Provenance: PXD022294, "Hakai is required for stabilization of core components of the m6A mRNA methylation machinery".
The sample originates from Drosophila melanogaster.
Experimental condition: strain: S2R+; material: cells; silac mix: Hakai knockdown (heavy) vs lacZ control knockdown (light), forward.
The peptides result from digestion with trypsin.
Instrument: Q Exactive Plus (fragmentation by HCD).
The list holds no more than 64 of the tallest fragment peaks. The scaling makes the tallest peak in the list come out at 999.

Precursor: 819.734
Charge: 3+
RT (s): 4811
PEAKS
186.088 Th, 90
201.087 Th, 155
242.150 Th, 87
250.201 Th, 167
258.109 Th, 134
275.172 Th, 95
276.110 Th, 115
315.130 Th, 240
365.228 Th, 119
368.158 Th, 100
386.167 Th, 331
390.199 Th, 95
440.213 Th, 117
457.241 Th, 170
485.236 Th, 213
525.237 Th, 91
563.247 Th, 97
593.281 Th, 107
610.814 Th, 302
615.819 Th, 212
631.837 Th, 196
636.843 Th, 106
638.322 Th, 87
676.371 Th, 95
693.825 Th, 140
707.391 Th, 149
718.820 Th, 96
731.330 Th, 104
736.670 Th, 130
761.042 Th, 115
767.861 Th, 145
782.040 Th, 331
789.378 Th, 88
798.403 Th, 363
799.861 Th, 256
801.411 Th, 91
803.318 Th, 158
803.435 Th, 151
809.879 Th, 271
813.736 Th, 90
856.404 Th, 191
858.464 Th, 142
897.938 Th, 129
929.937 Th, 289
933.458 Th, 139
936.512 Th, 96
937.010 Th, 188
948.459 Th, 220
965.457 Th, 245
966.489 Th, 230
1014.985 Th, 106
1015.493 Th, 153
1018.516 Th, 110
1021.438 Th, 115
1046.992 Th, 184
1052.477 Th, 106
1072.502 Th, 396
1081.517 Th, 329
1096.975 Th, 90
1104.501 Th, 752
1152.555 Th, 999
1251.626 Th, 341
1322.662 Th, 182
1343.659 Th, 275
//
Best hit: IK[Label:13C(6)15N(2)]DYAFIHFEDR[Label:13C(6)15N(4)]DSAVEAM[Oxidation]R[Label:13C(6)15N(4)]
Certainty: fairly high, 90%
Modified residues: a heavy SILAC label on K2, a heavy SILAC label on R12, oxidation on M19 and a heavy SILAC label on R20 | Share of listed intensity explained: 39% | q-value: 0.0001 | Precursor neutral mass: 2456.180 Da
Ions assigned:
250.201: b(2)+
258.109: y(4)-NH3++
365.228: b(3)+
440.213: int(R[Label:13C(6)15N(4)]DSA)
593.281: y(10)++
731.330: y(12)++
736.670: y(18)+++
767.861: y(13)-CH4SO++
782.040: y(19)+++
789.378: y(7)+
798.403: precursor-CH4SO+++
799.861: y(13)++
813.736: precursor-H2O+++
856.404: y(14)++
897.938: y(15)-CH4SO++
929.937: y(15)++
933.458: y(16)-CH4SO++
965.457: y(16)++
1014.985: y(17)-CH4SO++
1015.493: y(17)-CH4SO++ isotope
1046.992: y(17)++
1072.502: y(18)-CH4SO++
1104.501: y(18)++